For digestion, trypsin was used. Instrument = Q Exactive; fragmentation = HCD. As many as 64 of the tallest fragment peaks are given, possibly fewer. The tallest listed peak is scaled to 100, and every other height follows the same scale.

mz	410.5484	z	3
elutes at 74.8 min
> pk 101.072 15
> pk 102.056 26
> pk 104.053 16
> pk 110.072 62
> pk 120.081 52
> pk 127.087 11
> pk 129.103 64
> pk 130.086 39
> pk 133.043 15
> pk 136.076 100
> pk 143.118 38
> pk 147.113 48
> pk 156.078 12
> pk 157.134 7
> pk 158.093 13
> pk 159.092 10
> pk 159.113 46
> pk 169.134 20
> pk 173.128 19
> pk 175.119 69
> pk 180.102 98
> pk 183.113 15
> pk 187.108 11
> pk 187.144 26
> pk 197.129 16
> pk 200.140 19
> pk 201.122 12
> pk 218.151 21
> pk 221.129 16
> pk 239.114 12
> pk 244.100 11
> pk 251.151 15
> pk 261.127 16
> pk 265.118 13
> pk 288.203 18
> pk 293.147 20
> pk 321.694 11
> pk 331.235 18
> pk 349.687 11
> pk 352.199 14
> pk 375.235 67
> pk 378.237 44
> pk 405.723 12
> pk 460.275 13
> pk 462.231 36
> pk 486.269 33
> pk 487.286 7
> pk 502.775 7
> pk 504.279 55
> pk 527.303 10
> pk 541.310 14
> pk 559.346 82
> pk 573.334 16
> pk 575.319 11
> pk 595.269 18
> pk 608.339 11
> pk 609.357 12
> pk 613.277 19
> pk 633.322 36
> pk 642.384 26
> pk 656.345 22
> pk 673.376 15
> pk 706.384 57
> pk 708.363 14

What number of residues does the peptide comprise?
10 residues long.

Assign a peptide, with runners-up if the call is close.
TIHTC(cam)LESLR - 99%

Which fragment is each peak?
{"102.056": "imm E", "110.072": "imm H", "133.043": "imm C(cam)", "158.093": "y1-NH3", "175.119": "y1", "187.144": "a2", "197.129": "b2-H2O", "288.203": "y2", "352.199": "b3", "375.235": "y3", "486.269": "y4-H2O", "504.279": "y4", "595.269": "b5-H2O", "613.277": "b5"}